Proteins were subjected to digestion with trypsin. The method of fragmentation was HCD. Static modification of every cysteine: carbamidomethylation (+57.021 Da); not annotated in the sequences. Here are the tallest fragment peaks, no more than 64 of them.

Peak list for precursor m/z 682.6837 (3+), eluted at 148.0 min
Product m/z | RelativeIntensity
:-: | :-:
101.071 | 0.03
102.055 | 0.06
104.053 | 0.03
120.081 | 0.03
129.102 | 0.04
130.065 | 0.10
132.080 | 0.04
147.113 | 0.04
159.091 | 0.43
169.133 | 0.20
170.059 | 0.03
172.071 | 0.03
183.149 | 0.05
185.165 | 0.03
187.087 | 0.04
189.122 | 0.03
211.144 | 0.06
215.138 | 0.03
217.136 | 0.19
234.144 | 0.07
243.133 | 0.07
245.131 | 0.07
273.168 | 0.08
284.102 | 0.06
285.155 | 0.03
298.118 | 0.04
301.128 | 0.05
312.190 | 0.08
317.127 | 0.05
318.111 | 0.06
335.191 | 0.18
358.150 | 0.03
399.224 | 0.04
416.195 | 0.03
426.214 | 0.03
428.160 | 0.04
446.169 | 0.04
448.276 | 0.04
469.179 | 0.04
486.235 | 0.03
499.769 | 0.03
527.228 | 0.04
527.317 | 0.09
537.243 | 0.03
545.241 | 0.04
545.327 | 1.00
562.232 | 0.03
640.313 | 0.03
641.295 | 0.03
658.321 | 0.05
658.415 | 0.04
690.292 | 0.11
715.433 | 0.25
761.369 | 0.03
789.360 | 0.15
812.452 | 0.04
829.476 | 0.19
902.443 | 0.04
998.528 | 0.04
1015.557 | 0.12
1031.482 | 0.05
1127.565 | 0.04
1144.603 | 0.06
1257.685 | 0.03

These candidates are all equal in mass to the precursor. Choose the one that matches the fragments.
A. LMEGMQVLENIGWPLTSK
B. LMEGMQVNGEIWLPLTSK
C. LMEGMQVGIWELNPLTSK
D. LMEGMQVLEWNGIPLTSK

D, sequence LMEGMQVLEWNGIPLTSK.

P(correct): 0.99
Labelled peaks: {"147.113": "y1", "234.144": "y2", "335.191": "y3", "448.276": "y4", "545.327": "y5", "273.168": "y5++", "658.415": "y6", "715.433": "y7", "829.476": "y8", "1015.557": "y9", "1144.603": "y10", "1257.685": "y11", "245.131": "b2", "562.232": "b5", "690.292": "b6", "789.360": "b7", "902.443": "b8", "1031.482": "b9", "129.102": "y1-H2O", "527.317": "y5-H2O", "812.452": "y8-NH3", "998.528": "y9-NH3", "499.769": "y9-NH3++", "1127.565": "y10-NH3", "217.136": "a2", "761.369": "a7", "172.071": "internal NG", "183.149": "internal IP-CO", "211.144": "internal IP", "215.138": "internal LT", "243.133": "internal LE", "285.155": "internal NGI", "301.128": "internal WN", "312.190": "internal PLT", "317.127": "internal GMQ", "318.111": "internal MEG", "358.150": "internal WNG", "399.224": "internal PLTS", "416.195": "internal GMQV", "446.169": "internal EGMQ", "101.071": "immonium Q", "102.055": "immonium E", "104.053": "immonium M", "159.091": "immonium W"}